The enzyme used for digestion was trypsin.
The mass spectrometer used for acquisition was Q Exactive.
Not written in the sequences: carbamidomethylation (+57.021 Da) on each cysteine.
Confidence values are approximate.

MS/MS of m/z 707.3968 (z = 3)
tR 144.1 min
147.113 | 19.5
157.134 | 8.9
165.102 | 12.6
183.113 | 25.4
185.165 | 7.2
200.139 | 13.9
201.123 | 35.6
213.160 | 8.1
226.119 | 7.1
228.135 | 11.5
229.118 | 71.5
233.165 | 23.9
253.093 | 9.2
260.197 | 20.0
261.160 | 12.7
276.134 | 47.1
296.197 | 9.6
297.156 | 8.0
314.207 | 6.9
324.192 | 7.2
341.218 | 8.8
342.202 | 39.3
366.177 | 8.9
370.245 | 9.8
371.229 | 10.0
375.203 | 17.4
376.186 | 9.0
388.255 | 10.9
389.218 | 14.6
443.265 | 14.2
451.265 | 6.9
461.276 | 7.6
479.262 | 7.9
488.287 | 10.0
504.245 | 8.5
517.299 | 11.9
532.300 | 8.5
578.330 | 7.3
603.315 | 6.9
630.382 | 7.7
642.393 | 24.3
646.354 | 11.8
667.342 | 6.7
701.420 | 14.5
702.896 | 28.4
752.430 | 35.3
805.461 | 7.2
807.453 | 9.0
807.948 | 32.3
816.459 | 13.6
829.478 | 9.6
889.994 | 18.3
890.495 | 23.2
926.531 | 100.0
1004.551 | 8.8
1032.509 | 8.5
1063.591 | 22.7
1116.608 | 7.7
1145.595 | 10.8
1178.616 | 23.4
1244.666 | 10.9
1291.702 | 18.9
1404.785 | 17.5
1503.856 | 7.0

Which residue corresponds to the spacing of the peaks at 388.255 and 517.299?
The gap comes to 129.044. The residue that fits is glutamate (E), residue mass 129.043.

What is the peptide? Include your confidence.
LDLFQVLLDHPQALEQLK
Probability: 99%

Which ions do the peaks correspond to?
{"926.531": "y8", "229.118": "b2", "276.134": "internal FQ", "342.202": "b3", "201.123": "a2", "752.430": "y13 2+", "807.948": "y14-NH3 2+", "702.896": "y12 2+", "233.165": "internal LF-CO", "1178.616": "y10", "890.495": "y15 2+ iso1", "1063.591": "y9", "260.197": "y2", "147.113": "y1", "1291.702": "b11", "889.994": "y15 2+", "1404.785": "y12", "375.203": "internal FQV", "389.218": "internal LFQ", "701.420": "y6", "200.139": "internal QV-CO", "816.459": "y14 2+", "261.160": "internal LF", "517.299": "y4", "646.354": "b11 2+", "228.135": "internal QV", "388.255": "y3", "371.229": "y3-NH3", "488.287": "internal LFQV", "370.245": "y3-H2O", "829.478": "b7", "253.093": "internal DH", "807.453": "y14-H2O 2+", "376.186": "internal DLF", "366.177": "internal LDH", "341.218": "internal QVL", "504.245": "internal DLFQ", "532.300": "y9 2+", "213.160": "internal VL", "297.156": "internal PQA", "479.262": "internal LLDH", "630.382": "y5", "324.192": "b3-H2O", "185.165": "internal VL-CO", "226.119": "internal PQ", "1503.856": "y13", "314.207": "a3", "667.342": "internal PQALEQ"}

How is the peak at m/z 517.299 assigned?
At m/z 517.299 the ion is y4, which denotes the last 4 residues (EQLK), charge 1+.